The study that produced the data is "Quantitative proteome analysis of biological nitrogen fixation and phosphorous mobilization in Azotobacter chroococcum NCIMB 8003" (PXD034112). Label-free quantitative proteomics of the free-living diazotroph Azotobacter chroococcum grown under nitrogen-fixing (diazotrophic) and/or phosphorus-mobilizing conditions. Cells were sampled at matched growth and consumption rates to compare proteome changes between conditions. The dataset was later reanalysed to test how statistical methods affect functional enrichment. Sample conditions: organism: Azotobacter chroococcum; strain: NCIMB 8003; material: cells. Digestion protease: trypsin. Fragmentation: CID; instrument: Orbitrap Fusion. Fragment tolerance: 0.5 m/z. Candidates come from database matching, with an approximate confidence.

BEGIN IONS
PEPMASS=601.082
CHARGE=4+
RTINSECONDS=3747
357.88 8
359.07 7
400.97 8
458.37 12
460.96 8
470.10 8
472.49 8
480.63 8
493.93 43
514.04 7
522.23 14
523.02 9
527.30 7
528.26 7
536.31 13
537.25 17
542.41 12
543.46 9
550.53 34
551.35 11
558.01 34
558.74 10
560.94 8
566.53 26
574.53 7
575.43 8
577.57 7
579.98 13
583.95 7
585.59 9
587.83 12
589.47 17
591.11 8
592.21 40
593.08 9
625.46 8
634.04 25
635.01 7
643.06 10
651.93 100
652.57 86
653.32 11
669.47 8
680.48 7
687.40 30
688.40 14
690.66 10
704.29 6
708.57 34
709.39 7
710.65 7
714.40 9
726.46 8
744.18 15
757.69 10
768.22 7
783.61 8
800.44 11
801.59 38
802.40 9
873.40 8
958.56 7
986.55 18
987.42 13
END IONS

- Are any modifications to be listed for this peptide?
  No, nothing to report.

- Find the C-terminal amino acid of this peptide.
  R = arginine.

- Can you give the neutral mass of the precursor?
  2400.299 Da. Working: subtract the proton mass 1.00728 from the m/z, then multiply by 4.

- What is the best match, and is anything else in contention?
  {"MNKAELIDAISTATDLPKATAAR": "confident, 99%"}

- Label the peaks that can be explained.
  357.88 y7^2+; 400.97 b7^2+; 458.37 b8^2+; 493.93 b9^2+; 550.53 b10^2+; 558.01 y11^2+; 651.93 y13^2+; 669.47 b6-H2O; 687.40 b6; 688.40 b6 isotope; 708.57 y14^2+; 714.40 y7; 744.18 y15^2+; 757.69 y22^3+; 800.44 b7; 801.59 y16^2+; 958.56 a9; 986.55 b9; 987.42 b9 isotope

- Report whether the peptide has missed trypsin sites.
  The missed-cleavage count is 2, with no cut after K3 and K18.

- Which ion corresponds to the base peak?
  m/z 651.93 corresponds to y13^2+, i.e. the last 13 residues (STATDLPKATAAR), charge 2+.

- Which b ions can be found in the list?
  b6, b7, b8, b9 and b10.